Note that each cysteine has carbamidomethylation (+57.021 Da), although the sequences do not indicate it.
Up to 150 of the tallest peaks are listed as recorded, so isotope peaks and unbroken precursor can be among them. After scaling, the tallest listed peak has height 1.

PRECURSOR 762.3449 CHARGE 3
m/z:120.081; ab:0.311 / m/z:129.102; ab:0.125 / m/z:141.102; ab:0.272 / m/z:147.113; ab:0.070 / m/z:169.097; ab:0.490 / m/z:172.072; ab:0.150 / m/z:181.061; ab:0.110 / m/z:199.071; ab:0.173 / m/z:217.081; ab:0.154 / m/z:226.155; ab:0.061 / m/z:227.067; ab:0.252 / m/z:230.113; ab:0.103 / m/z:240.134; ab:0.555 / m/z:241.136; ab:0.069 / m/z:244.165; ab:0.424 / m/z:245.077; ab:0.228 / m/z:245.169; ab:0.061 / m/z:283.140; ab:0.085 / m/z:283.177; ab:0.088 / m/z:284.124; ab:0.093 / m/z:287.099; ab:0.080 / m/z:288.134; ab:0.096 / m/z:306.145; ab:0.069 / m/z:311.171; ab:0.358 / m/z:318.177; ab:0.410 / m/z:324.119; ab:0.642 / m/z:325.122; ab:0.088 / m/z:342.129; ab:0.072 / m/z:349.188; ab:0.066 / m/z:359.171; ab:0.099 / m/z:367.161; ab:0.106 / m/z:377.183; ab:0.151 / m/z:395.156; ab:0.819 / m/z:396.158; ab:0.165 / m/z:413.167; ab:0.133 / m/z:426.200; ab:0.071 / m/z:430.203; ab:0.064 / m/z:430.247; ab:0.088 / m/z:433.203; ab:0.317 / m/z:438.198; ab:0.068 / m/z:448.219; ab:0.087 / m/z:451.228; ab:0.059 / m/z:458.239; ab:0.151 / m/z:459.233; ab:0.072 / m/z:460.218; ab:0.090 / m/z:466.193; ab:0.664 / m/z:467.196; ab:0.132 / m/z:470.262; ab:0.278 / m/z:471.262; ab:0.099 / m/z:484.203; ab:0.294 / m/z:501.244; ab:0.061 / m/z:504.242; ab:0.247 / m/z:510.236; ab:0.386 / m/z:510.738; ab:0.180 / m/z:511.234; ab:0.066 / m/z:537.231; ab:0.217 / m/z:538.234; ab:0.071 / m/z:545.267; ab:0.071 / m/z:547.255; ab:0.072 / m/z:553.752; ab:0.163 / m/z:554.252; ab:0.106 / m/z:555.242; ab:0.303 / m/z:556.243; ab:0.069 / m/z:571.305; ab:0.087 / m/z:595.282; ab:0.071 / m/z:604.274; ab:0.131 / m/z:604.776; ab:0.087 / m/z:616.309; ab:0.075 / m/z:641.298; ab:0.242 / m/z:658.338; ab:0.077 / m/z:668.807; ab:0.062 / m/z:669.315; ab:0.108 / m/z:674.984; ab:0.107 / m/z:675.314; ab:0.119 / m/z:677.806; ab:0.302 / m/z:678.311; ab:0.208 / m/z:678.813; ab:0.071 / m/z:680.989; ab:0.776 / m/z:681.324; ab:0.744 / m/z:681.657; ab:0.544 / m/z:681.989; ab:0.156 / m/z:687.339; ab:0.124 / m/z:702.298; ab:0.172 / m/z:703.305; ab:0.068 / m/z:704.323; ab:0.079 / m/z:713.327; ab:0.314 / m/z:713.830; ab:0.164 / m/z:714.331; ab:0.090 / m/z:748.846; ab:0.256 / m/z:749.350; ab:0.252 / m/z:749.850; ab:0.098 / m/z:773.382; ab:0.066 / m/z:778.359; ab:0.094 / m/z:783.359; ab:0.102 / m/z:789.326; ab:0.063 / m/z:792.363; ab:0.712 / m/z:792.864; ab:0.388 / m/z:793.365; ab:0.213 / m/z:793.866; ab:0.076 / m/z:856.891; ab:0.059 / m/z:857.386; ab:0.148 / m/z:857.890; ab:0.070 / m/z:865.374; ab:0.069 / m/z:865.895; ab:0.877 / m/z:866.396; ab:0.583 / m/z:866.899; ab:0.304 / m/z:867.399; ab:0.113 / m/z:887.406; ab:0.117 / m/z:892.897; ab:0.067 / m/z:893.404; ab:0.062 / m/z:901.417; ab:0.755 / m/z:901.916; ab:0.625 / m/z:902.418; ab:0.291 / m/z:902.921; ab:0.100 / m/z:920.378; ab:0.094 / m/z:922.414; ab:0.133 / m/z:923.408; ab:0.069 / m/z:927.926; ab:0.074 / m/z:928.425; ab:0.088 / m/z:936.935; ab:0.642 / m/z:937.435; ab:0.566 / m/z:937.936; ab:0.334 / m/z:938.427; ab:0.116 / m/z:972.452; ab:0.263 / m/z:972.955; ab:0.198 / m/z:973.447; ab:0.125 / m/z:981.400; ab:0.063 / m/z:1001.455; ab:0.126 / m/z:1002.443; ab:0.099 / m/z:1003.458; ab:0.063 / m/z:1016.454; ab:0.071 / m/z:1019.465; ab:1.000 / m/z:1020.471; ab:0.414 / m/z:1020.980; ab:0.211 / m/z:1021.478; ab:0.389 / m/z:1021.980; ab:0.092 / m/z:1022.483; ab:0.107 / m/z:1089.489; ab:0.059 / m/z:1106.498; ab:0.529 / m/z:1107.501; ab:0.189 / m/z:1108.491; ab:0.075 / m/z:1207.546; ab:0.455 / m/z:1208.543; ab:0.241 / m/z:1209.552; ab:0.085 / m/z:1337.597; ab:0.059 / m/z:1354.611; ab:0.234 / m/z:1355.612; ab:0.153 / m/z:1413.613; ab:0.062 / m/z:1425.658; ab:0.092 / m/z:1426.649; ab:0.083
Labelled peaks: 147.11: y1, 318.18: y3, 433.20: y4, 504.24: y5, 641.30: y6, 778.36: y7, 922.41: y9, 1019.47: y10, 510.24: y10++, 1106.50: y11, 553.75: y11++, 1207.55: y12, 604.27: y12++, 1354.61: y13, 677.81: y13++, 1425.66: y14, 713.33: y14++, 748.85: y15++, 792.36: y16++, 865.90: y17++, 901.42: y18++, 936.94: y19++, 972.45: y20++, 680.99: y21+++, 245.08: b2, 342.13: b3, 413.17: b4, 484.20: b5, 555.24: b6, 129.10: y1-H2O, 1001.46: y10-H2O, 1002.44: y10-NH3, 1337.60: y13-NH3, 668.81: y13-H2O++, 704.32: y14-H2O++, 783.36: y16-H2O++, 856.89: y17-H2O++, 857.39: y17-NH3++, 892.90: y18-NH3++, 927.93: y19-H2O++, 227.07: b2-H2O, 324.12: b3-H2O, 395.16: b4-H2O, 466.19: b5-H2O, 537.23: b6-H2O, 217.08: a2, 141.10: int. PA-CO, 169.10: int. PA, 172.07: int. GN, 230.11: int. SAA, 240.13: int. PAA, 284.12: int. DPA, 287.10: int. N(+0.98)GN, 288.13: int. AFS-H2O, 306.15: int. AFS, 311.17: int. PAAA, 377.18: int. AAFS, 458.24: int. PAAAF, 545.27: int. PAAAFS, 120.08: immonium F, 241.14: int. PAA iso1, 325.12: b3-H2O iso1, 396.16: b4-H2O iso1, 467.20: b5-H2O iso1, 510.74: y10++ iso1, 538.23: b6-H2O iso1, 554.25: y11++ iso1, 556.24: b6 iso1, 604.78: y12++ iso1, 678.31: y13++ iso1, 678.81: y13++ iso2, 681.32: y21+++ iso1, 681.66: y21+++ iso2, 681.99: y21+++ iso3, 713.83: y14++ iso1, 714.33: y14++ iso2, 749.35: y15++ iso1, 749.85: y15++ iso2, 792.86: y16++ iso1, 793.37: y16++ iso2, 793.87: y16++ iso3, 857.89: y17-NH3++ iso1, 866.40: y17++ iso1, 866.90: y17++ iso2, 867.40: y17++ iso3, 893.40: y18-NH3++ iso1, 901.92: y18++ iso1, 902.42: y18++ iso2, 902.92: y18++ iso3, 928.43: y19-H2O++ iso1, 937.44: y19++ iso1, 937.94: y19++ iso2, 972.96: y20++ iso1, 1020.47: y10 iso1, 1021.48: y10 iso2, 1022.48: y10 iso3, 1107.50: y11 iso1, 1208.54: y12 iso1, 1209.55: y12 iso2, 1355.61: y13 iso1
Interpretation: EDPAAAFSAAFTSPGSHHAN(+0.98)GNK
Estimated probability: 99%
Lower-ranked matches: n/a
PTMs: deamidation on N20; Formula: C98H141N29O35; Calculated monoisotopic mass: 2284.0145 Da; Mass error: -0.7 ppm; Cleavages seen: 19 of 22; Protein: Vasculin-like protein 1 (GPBP1L1, Q9HC44); Protein positions: 204-226

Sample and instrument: Sample organism: Homo sapiens. Cleaved with trypsin. These are HCD spectra.